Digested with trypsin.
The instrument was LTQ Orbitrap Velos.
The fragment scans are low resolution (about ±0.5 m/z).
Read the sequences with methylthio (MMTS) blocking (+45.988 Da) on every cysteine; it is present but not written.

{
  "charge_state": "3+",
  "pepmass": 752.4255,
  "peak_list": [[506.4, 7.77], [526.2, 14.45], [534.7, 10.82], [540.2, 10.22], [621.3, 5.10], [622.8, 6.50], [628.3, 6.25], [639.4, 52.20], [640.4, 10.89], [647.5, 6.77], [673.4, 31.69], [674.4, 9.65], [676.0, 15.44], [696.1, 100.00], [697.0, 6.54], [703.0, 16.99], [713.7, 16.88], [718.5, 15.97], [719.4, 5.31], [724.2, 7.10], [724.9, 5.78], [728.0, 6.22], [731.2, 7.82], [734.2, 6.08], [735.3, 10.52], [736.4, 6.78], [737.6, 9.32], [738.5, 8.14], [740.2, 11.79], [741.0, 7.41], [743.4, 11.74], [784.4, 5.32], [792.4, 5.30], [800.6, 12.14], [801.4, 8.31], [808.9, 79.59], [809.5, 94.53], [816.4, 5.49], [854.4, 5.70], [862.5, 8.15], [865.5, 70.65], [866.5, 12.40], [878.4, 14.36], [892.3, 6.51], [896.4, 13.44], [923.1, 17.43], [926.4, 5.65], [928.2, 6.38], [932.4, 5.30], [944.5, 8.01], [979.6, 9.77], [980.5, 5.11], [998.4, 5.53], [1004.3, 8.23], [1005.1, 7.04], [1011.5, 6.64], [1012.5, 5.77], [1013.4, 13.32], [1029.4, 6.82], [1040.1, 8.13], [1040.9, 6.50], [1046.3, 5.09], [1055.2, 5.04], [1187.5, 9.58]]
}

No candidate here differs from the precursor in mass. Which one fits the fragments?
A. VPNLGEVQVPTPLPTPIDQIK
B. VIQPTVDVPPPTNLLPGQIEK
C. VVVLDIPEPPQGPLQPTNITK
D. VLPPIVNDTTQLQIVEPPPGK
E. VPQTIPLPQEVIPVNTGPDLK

C: VVVLDIPEPPQGPLQPTNITK.

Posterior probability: 0.99
Assigned peaks:
- y13²⁺, 696.1
- y15²⁺, 808.9
- b8 or y16²⁺, 865.5
- b6, 639.4
- y6, 673.4
- y17²⁺, 923.1
- b7-H2O, 718.5
- b5, 526.2
- y8-H2O, 896.4
- b6+i, 640.4
- y10²⁺, 534.7
- y18²⁺, 979.6
- y6+i, 674.4
- b11, 1187.5
- b9-H2O, 944.5
- y12²⁺, 647.5
- y9, 1011.5
- b14²⁺, 728.0
- y7-NH3, 784.4
- b7-H2O+i, 719.4
- b20²⁺, 1055.2